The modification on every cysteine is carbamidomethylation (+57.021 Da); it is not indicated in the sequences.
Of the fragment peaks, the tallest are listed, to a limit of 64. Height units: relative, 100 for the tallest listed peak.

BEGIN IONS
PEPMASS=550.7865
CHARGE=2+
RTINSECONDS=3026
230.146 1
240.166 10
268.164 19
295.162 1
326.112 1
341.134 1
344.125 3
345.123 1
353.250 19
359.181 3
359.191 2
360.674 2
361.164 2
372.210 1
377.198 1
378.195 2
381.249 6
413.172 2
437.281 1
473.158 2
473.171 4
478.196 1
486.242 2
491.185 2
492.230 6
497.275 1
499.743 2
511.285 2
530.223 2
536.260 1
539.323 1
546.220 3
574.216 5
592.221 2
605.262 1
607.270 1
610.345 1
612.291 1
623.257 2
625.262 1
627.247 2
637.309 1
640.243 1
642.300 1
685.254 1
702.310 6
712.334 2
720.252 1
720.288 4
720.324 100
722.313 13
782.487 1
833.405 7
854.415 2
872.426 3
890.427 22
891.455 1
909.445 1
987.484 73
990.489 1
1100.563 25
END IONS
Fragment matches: 377.198 y3+ +ETK, 492.230 y4+ +D, 720.324 y6+ +PM, 833.405 y7+ +I, 890.427 y8+ +G, 987.484 y9+ +P, 268.164 b3+ +LPG, 381.249 b4+ +I, 230.146 y2-H2O+, 359.191 y3-H2O+, 605.262 y5-H2O+, 702.310 y6-H2O+, 872.426 y8-H2O+, 240.166 a3+, 1100.563 parent+, 344.125 internal PMD, 473.171 internal PMDE, 574.216 internal PMDET
Sequence: LPGIPMDETK (near certain, 99%)
Modified residues: none
Calculated monoisotopic mass: 1099.5583 Da
Intensity explained: 75%
Cleavages seen: 6 of 9
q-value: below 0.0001
Organism: Flavobacterium johnsoniae
Measured neutral mass: 1099.558 Da
Order not fixed by the main ion series: P5-M6, E8-K10

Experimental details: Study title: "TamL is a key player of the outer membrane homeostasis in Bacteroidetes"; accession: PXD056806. The biological material was derived from Flavobacterium johnsoniae. The proteins underwent trypsin digestion. Instrument: timsTOF Pro.